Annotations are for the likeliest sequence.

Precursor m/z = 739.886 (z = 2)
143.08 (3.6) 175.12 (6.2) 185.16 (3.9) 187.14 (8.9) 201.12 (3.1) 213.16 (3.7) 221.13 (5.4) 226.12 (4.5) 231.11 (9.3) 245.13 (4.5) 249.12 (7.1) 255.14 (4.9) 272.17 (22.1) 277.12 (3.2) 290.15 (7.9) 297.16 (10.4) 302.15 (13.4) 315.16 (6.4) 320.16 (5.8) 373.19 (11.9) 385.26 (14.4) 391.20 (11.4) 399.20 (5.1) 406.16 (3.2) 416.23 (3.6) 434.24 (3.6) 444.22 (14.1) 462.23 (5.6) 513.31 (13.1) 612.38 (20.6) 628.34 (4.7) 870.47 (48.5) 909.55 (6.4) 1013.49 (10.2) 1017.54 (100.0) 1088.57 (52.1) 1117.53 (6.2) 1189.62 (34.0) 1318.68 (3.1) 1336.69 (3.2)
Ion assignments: 175.12 = y1+, 272.17 = y2+, 385.26 = y3+, 513.31 = y4+, 612.38 = y5+, 870.47 = y7+, 1017.54 = y8+, 1088.57 = y9+, 1189.62 = y10+, 1336.69 = y11+, 143.08 = b2+, 290.15 = b3+, 391.20 = b4+, 462.23 = b5+, 255.14 = y2-NH3+, 1318.68 = y11-H2O+, 373.19 = b4-H2O+, 444.22 = b5-H2O+, 434.24 = a5+, 221.13 = internal FT-CO, 231.11 = internal FT-H2O, 249.12 = internal FT, 277.12 = internal FE, 302.15 = internal AFT-H2O, 320.16 = internal AFT, 406.16 = internal FEE
Sequence: AAFTAFEEVQLPR (99%)
Chemical formula: C68H103N17O20
Intensity explained: 84%
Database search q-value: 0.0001
Protein: Coiled-coil domain-containing protein 124 (Ccdc124, Q9D8X2)
Residues: 165-177

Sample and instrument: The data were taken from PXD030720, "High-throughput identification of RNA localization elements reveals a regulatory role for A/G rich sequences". The sample comes from Mus musculus. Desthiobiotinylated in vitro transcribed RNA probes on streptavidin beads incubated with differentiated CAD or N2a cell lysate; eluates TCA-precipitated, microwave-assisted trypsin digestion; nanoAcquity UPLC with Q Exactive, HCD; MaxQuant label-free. Experimental condition: material: RNA pull-down eluate from differentiated neuronal cell lysate; extract: desthiobiotinylated RNA affinity purification. Digestion: trypsin. The instrument in this experiment was Q Exactive HF. Fragment m/z values are singly charged equivalents where a charge could be assigned, and as recorded otherwise.